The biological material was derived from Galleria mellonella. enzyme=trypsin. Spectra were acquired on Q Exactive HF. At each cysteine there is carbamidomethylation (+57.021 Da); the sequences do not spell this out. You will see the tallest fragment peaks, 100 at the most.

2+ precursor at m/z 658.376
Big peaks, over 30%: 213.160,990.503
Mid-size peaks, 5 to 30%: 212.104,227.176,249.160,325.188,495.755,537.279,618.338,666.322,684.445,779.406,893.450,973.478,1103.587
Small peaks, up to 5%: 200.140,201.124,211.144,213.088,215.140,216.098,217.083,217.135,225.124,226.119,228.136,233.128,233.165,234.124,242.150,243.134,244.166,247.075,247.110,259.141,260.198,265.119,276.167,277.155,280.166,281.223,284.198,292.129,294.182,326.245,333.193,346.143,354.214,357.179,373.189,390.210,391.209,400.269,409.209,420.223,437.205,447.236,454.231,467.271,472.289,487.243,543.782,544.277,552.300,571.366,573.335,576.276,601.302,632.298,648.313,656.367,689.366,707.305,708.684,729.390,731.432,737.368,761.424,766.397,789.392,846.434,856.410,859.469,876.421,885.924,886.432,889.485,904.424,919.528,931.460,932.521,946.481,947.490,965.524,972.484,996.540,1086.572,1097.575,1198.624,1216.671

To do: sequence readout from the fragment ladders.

Since the precursor at m/z 658.376 has charge 2+, its neutral mass is 1314.737 Da.

From the C-terminus, the y series, with water plus one proton (19.018) as its origin:
y2 276.167: +257.149 = tentatively E + K, or R + T, order unknown
y3 390.210: +114.043 = N
y4 537.279: +147.069 = F
y5 666.322: +129.043 = E
y6 779.406: +113.084 = L/I
y7 893.450: +114.044 = N
y8 990.503: +97.053 = P
y9 1103.587: +113.084 = L/I
y10 1216.671: +113.084 = L/I
Gap between the last y ion and the whole peptide (MH+): 99.07 = V

b ions, from the N-terminus, starting at a proton (1.007):
b2 213.160: +212.153 = tentatively L/I + V, order unknown
b3 326.245: +113.085 = L/I

So far the sequence reads VLLPNLEFN<257.149>, with masses in place of the unread parts. L = Leu or Ile.

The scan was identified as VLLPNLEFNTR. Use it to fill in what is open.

257.149 Da is TR, whose residues add up to 257.149.
The peptide's calculated mass is 1314.730 Da.

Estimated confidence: 99%
Peak assignments:
internal-NL-CO 200.140
internal-LP 211.144
internal-PN 212.104
b2 213.160
internal-LE-CO 215.140
internal-NT 216.098
internal-LE-H2O 225.124
internal-LL 227.176
internal-NL 228.136
internal-LE 243.134
y2-NH3 259.141
y2 276.167
internal-LPN 325.188
b3 326.245
internal-NLE 357.179
y3 390.210
internal-PNLE 454.231
y8-NH3++ 487.243
y8++ 495.755
y4 537.279
y9-NH3++ 543.782
y9++ 552.300
internal-PNLEF 601.302
y5-H2O 648.313
y5 666.322
y6 779.406
y7-NH3 876.421
y7 893.450
y8-H2O 972.484
y8-NH3 973.478
y8 990.503
y9 1103.587
y10 1216.671